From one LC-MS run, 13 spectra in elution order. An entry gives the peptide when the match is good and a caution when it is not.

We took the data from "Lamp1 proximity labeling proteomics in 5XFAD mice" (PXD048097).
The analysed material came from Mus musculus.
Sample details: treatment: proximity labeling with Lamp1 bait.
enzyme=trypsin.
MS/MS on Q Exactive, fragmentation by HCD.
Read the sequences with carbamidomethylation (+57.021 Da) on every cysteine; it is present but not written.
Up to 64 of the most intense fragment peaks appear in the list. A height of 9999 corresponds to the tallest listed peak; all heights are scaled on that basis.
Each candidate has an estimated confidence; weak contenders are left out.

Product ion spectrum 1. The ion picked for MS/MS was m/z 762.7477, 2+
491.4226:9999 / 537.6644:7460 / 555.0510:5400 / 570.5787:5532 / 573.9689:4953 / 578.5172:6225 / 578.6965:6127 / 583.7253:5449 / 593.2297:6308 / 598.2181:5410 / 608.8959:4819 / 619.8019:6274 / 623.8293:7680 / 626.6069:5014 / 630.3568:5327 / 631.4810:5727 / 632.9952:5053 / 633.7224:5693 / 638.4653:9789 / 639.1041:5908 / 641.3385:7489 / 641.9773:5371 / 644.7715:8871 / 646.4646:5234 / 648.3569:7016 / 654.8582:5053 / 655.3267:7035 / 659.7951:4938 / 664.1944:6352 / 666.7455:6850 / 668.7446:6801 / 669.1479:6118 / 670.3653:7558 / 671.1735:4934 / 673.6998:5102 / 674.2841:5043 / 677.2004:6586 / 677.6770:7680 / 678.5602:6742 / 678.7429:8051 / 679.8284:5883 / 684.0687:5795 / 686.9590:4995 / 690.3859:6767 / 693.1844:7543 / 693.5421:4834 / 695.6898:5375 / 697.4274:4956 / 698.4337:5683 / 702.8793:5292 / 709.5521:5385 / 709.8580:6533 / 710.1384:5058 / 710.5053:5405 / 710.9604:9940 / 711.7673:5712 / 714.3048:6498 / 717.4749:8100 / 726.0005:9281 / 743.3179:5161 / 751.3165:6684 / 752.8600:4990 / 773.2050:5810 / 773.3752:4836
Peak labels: none made
First choice: no peptide assigned

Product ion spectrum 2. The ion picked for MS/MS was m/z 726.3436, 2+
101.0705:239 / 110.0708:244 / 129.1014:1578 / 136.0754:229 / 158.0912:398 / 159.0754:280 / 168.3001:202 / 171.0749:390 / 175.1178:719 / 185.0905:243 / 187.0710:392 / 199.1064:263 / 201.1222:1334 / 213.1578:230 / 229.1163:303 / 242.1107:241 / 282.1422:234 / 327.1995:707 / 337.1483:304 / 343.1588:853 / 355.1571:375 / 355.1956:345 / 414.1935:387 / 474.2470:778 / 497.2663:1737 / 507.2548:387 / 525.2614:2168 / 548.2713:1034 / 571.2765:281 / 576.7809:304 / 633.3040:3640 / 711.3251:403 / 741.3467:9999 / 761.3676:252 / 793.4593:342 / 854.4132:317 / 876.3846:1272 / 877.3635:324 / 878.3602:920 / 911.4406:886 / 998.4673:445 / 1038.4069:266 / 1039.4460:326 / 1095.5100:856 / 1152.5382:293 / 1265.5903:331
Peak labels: none made
First choice: no peptide assigned

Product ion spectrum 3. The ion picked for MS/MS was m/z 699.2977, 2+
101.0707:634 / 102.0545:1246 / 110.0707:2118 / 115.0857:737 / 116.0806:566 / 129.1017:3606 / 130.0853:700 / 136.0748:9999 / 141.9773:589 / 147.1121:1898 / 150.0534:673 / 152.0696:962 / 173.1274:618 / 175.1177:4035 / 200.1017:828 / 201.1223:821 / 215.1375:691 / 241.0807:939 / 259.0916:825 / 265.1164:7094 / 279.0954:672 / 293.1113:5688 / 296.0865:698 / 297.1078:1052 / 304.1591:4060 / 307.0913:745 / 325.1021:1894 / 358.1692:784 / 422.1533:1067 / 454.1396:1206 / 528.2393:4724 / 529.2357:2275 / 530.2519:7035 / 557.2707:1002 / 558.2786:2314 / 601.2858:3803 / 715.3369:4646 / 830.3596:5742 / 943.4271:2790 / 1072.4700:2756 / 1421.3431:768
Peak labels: none made
First choice: no confident match

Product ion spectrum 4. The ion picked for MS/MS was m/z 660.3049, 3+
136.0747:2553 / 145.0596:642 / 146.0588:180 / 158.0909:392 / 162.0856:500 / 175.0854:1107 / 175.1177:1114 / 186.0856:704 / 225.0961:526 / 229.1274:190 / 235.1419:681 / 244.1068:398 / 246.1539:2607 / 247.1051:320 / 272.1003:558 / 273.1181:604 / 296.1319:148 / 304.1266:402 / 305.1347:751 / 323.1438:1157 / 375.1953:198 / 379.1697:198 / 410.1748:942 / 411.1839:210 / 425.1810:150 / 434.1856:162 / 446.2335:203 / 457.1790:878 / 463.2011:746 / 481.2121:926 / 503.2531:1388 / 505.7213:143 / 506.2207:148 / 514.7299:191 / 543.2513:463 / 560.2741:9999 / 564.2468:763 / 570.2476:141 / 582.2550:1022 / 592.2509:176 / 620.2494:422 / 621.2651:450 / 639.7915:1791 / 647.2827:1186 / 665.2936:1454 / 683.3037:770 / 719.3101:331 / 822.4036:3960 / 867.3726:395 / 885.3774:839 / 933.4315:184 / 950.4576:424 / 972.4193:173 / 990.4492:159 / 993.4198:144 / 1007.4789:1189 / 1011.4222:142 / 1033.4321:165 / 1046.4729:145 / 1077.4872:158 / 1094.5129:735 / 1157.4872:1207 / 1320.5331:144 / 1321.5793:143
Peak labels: none made
First choice: unknown

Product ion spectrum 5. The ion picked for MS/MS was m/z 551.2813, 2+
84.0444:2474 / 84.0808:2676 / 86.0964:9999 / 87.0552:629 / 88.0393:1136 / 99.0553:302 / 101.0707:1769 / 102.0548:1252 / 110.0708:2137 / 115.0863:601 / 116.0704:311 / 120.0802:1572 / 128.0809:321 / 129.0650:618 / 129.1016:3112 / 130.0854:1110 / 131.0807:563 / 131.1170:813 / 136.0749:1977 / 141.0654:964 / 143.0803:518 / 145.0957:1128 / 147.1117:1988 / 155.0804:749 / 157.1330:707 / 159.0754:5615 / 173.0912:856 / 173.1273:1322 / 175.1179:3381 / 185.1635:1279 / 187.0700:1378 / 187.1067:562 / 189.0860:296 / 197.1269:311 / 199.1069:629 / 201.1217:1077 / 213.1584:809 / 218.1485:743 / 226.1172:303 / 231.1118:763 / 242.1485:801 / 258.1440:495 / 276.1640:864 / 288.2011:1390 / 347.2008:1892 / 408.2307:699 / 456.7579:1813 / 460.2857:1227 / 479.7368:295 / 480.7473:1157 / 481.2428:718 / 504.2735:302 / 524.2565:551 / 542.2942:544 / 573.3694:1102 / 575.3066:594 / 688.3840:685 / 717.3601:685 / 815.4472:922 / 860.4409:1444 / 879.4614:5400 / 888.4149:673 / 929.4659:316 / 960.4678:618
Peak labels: none made
First choice: no confident match

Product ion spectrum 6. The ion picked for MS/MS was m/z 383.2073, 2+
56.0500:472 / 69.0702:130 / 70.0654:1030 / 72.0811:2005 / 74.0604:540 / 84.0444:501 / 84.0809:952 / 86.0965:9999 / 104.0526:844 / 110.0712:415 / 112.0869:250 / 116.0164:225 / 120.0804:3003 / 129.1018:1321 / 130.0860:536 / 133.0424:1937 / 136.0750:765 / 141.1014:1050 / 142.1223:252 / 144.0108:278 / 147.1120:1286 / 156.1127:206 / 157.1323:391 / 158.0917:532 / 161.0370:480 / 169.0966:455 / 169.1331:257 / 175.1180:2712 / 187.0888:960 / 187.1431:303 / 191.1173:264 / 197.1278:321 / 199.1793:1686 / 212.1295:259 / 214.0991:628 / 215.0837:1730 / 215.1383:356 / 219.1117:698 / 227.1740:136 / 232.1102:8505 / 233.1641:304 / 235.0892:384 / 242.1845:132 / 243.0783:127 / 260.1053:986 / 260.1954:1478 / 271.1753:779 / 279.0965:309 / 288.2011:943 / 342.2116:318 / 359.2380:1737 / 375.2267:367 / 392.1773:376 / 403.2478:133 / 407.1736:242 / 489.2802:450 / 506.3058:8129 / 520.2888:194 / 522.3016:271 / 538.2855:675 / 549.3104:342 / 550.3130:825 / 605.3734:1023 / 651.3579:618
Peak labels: none made
First choice: none found

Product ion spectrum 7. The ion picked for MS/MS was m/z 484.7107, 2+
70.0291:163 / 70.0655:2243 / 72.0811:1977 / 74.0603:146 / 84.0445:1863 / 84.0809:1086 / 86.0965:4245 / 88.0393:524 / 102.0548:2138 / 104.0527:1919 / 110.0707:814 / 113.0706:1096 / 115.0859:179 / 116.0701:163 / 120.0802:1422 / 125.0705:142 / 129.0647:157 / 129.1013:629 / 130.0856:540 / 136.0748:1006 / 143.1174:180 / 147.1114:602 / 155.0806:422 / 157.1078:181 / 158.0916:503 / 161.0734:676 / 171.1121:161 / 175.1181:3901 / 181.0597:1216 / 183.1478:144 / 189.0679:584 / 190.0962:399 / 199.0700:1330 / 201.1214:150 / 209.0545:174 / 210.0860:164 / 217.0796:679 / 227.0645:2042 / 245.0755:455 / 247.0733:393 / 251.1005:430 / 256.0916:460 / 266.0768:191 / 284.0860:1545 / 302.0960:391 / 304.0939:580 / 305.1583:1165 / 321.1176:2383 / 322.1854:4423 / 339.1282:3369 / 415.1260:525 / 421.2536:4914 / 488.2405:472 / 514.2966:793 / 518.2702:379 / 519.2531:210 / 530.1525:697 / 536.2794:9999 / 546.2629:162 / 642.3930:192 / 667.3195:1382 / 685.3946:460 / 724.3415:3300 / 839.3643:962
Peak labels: none made
First choice: no peptide assigned

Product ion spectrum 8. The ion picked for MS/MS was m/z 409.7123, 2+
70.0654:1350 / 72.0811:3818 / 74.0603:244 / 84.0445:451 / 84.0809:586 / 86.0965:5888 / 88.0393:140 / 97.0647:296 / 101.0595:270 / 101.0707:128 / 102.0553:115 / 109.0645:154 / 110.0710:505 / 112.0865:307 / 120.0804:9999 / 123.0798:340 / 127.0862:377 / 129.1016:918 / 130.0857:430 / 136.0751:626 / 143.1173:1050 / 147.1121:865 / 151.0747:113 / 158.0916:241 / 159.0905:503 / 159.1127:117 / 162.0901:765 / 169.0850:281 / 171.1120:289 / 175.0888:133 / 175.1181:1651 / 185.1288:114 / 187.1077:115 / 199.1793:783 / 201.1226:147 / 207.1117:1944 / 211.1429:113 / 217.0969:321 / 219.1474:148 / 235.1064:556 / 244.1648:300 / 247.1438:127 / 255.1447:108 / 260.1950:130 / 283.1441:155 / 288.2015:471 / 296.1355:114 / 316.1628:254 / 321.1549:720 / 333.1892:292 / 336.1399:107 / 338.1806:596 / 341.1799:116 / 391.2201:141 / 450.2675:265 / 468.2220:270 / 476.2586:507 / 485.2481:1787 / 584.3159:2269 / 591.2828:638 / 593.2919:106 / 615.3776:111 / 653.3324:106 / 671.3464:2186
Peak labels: none made
First choice: no confident match

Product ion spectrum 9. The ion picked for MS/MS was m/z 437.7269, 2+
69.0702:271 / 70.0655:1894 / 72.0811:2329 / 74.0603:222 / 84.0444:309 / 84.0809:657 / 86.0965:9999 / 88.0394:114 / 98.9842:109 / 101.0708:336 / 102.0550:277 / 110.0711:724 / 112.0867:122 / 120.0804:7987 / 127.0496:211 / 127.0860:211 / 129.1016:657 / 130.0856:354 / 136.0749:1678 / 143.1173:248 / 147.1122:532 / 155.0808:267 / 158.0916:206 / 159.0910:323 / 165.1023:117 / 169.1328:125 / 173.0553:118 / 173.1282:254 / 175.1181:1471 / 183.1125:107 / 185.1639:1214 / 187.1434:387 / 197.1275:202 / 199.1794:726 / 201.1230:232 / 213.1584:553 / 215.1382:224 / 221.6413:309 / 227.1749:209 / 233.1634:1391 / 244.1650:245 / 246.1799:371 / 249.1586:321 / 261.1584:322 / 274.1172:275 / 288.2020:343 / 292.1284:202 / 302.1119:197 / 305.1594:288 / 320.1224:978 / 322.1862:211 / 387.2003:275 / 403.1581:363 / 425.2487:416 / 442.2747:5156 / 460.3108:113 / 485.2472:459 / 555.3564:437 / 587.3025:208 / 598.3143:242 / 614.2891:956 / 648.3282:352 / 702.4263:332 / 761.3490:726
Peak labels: none made
First choice: not identified

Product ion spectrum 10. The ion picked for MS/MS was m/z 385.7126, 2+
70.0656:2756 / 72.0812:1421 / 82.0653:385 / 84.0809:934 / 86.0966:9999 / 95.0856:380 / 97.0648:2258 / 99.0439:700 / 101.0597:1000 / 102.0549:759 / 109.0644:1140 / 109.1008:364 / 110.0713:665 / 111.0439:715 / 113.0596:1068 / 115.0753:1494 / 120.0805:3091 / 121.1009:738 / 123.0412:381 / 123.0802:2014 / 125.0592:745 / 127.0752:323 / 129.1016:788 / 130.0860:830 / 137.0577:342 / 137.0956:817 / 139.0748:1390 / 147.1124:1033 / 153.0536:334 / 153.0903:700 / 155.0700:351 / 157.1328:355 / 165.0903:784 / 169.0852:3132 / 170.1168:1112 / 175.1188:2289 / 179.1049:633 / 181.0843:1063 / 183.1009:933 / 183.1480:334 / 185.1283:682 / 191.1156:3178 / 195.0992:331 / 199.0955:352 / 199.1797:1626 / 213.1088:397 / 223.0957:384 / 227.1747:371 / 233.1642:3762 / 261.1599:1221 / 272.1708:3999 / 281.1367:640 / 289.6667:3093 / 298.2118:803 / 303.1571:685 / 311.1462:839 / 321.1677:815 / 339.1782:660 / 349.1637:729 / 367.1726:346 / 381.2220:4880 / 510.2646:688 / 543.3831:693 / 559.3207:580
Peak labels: none made
First choice: none found

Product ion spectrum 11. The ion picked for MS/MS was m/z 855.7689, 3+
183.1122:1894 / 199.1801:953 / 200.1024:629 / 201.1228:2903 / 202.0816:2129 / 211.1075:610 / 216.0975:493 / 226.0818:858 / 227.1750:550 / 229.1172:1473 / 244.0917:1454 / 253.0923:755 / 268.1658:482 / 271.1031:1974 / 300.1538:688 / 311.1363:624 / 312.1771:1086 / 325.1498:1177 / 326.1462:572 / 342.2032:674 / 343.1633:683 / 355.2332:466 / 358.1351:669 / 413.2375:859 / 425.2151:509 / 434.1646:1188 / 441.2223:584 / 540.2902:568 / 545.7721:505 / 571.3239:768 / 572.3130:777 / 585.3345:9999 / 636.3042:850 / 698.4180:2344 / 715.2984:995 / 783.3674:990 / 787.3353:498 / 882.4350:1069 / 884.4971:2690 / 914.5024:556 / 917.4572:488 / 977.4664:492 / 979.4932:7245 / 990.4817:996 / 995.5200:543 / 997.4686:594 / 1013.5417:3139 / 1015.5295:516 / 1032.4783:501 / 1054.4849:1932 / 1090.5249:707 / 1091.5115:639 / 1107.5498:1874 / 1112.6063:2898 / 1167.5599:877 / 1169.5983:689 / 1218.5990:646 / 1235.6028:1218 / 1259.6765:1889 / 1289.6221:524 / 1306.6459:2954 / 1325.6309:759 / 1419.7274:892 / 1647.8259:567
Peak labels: none made
First choice: no peptide assigned

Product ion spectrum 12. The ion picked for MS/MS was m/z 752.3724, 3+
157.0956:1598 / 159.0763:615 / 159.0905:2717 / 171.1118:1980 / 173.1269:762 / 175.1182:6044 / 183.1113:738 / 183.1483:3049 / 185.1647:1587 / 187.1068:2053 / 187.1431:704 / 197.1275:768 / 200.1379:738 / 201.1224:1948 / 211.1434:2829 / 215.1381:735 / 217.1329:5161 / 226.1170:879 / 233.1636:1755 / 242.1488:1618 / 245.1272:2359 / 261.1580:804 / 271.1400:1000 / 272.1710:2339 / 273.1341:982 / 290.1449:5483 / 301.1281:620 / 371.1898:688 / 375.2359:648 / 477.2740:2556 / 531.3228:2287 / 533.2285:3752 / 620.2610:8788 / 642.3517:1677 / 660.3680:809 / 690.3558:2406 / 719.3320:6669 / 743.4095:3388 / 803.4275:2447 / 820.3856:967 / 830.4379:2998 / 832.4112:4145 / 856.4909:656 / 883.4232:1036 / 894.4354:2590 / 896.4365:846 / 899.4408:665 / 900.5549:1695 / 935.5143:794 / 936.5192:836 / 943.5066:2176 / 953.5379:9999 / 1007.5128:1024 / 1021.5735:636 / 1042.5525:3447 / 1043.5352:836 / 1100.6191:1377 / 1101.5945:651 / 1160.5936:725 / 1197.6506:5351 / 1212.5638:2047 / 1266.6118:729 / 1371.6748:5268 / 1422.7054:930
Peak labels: none made
First choice: no confident match

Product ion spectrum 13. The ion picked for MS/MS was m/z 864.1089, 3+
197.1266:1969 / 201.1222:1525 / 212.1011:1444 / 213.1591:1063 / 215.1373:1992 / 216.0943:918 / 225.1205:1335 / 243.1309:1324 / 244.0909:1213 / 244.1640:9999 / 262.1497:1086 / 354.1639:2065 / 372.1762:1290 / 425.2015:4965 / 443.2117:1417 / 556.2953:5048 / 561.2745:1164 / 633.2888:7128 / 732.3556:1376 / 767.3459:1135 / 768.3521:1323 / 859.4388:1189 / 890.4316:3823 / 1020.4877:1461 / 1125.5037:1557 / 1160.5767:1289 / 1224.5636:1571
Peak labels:
  244.1640 y2 +PK
  1125.5037 y9
  1224.5636 y10 +V
  243.1309 b2 +EL
  372.1762 b3 +E
  443.2117 b4 +A
  556.2953 b5 +L
  1160.5767 y10-CH4SO
  225.1205 b2-H2O
  354.1639 b3-H2O
  425.2015 b4-H2O
  215.1373 a2
  213.1591 int(LV)
  216.0943 int(EN-CO)
  244.0909 int(EN)
First choice: ELEALIQNLENVVEDYM(ox)LVDPK
Match confidence: strong, 90%
Intensity explained: 60%
Residues whose order the peaks leave open: E1-L2, I6-V12, E14-D20, P21-K22